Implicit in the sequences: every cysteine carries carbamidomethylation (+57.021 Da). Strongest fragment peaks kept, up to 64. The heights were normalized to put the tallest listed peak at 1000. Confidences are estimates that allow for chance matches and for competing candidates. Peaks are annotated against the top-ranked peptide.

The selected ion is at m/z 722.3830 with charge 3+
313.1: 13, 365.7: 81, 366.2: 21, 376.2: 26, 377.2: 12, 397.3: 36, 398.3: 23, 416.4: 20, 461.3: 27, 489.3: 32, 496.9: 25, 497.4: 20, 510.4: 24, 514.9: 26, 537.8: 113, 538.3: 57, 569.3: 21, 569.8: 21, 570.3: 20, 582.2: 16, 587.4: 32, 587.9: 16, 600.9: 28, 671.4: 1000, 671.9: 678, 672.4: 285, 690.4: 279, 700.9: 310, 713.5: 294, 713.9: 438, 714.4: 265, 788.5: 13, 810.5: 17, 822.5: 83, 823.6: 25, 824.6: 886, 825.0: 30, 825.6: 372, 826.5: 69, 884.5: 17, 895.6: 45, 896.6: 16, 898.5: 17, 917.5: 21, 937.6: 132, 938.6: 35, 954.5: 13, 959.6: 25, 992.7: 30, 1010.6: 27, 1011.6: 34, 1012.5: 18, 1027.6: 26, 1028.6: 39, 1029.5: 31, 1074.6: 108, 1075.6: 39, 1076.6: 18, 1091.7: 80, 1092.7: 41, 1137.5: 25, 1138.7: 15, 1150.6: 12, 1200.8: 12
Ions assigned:
376.2 → y3 +QTK
822.5 → y7
937.6 → y8 +D
1074.6 → y9 +H
587.4 → y10++ +V
671.4 → y12++ +PA
824.6 → b8
461.3 → b9++ +P
992.7 → b10 +A
496.9 → b10++
1091.7 → b11 +V
700.9 → b14++ +HDG
895.6 → b17++ +LFE
959.6 → b18++ +Q
823.6 → y7 13C
938.6 → y8 13C
1075.6 → y9 13C
1092.7 → b11 13C
Match: AAVRLPTDPAVHDGLFEQTK 99%
Calculated mass: 2164.1277 Da
Bonds covered: 9 of 19
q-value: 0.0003
From protein: Type I restriction-modification system M-subunit-like protein (B1A4M3)
Location: 174-193
Organism: Acidithiobacillus caldus

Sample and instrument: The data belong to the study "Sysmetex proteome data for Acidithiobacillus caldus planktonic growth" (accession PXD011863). Source organism: Acidithiobacillus caldus. Sample details: material: planktonic cells. The digest was prepared with trypsin. MS instrument: LTQ Orbitrap Elite. MS2 resolution: low (0.5 m/z tolerance).